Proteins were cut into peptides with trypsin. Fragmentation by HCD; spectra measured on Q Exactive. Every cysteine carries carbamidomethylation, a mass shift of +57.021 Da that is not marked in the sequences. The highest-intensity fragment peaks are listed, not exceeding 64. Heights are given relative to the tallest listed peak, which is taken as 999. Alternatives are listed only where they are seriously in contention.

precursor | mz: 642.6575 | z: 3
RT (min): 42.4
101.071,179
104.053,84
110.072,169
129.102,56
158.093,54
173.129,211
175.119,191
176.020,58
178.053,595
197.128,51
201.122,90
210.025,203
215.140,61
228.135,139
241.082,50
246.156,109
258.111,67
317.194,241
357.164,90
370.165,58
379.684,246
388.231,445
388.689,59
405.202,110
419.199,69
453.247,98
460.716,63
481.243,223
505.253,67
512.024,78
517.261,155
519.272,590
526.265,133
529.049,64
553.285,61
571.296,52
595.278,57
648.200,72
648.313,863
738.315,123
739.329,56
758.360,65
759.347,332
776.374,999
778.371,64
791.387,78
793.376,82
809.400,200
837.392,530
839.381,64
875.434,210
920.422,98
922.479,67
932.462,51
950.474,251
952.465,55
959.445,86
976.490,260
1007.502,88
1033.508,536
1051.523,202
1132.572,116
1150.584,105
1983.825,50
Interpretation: LETHPCVITVQEMAAAR
Conf.: 98%
Alternatives: none close
Mods: only the fixed ones; Chemical formula: C81H136N24O26S2; Monoisotopic mass: 1924.9499 Da; Matched intensity: 77%; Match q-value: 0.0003; Neutral mass: 1924.951 Da; Order not shown by the fragments: L1-H4, P5-C6
Fragment ions: y1 175.119, y2 246.156, y3 317.194, y4 388.231, y5 519.272, y6 648.313, y7 776.374, y7++ 388.689, y8 875.434, y9 976.490, b4 481.243, b6 738.315, b7 837.392, b7++ 419.199, b8 950.474, b9 1051.523, b9++ 526.265, b10 1150.584, y1-NH3 158.093, y7-H2O 758.360, y7-NH3 759.347, y7-H2O++ 379.684, b8-H2O 932.462, b9-H2O 1033.508, b9-H2O++ 517.261, b10-H2O 1132.572, a2 215.140, a4 453.247, a7 809.400, a8 922.479, TV-CO internal 173.129, TV internal 201.122, VQ internal 228.135, QE internal 258.111, imm(Q) 101.071, imm(M) 104.053, imm(H) 110.072